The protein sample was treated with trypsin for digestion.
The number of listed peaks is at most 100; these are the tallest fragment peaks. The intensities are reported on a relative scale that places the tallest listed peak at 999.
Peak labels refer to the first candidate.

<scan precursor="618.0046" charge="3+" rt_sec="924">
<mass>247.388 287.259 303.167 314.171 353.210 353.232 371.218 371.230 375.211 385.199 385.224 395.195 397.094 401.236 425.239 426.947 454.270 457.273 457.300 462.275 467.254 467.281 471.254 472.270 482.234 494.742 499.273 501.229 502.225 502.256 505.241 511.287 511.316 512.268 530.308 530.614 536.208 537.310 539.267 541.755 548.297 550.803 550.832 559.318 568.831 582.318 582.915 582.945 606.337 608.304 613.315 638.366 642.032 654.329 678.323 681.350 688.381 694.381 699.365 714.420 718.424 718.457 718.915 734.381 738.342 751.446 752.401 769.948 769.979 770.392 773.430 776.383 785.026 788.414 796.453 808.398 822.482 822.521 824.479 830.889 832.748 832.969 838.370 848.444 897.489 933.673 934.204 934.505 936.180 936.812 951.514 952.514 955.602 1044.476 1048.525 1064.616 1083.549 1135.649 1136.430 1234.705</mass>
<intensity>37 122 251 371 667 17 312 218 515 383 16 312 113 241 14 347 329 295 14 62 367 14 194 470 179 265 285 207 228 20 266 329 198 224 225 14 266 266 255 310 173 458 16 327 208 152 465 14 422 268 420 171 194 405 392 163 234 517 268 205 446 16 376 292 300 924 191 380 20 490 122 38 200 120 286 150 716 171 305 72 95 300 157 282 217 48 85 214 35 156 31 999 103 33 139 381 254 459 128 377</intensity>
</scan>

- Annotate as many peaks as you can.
  537.310: y4
638.366: y5 +T
751.446: y6 +L
822.482: y7 +A
951.514: y8 +E
1064.616: y9 +I
1135.649: y10 +A
1234.705: y11 +V
788.414: b8
934.505: y8-NH3
467.254: y8-H2O^2
559.318: y10-H2O^2
501.229: b5-H2O
699.365: b7-H2O
770.392: b8-H2O
1083.549: b11-H2O
314.171: int AIE
371.230: int TVVA
401.236: int TTVV

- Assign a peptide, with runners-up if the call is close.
  STQTTVVAIEALTSFRK
Match confidence: 0.99

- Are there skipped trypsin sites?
  1 altogether: after R16.